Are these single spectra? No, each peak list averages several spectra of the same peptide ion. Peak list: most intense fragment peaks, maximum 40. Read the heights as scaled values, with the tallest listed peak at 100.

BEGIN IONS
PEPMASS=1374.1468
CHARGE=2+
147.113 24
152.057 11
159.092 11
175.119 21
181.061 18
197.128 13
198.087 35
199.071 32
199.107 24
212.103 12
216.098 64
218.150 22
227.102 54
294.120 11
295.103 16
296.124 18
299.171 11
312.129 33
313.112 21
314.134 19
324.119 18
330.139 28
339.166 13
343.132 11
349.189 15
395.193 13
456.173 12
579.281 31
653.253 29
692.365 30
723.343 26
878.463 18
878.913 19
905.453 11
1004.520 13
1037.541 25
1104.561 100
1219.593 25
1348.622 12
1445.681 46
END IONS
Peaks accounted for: {"147.113": "y(1)", "198.087": "internal QS-H2O", "199.107": "b(2)", "212.103": "internal NP", "216.098": "internal QS", "218.150": "y(2)", "227.102": "internal PE", "296.124": "internal PES-H2O", "312.129": "internal QSN-H2O", "314.134": "internal PES", "330.139": "internal QSN", "349.189": "y(3)", "456.173": "internal NPED", "579.281": "y(5)", "692.365": "y(6)", "723.343": "y(13)++", "878.463": "y(8)", "878.913": "y(16)-H2O++", "1037.541": "b(10)-CH4SO", "1104.561": "y(10)", "1219.593": "y(11)", "1348.622": "y(12)", "1445.681": "y(13)"}
First choice: TPM[Oxidation]AESIARQSNPEDPESVLTEMAK
Est. probability: 90%
Chemical formula: C113H187N31O44S2
Calculated monoisotopic mass: 2746.2790 Da
Matched intensity: 72%
Backbone bonds with an ion: 11 of 24
Species: Escherichia coli
Order not fixed by the main ion series: T1-P2, M3-N12, P16-E17, S18-V19, T21-E22

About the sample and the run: The sample under study is from Escherichia coli. Spectra were acquired by HCD fragmentation.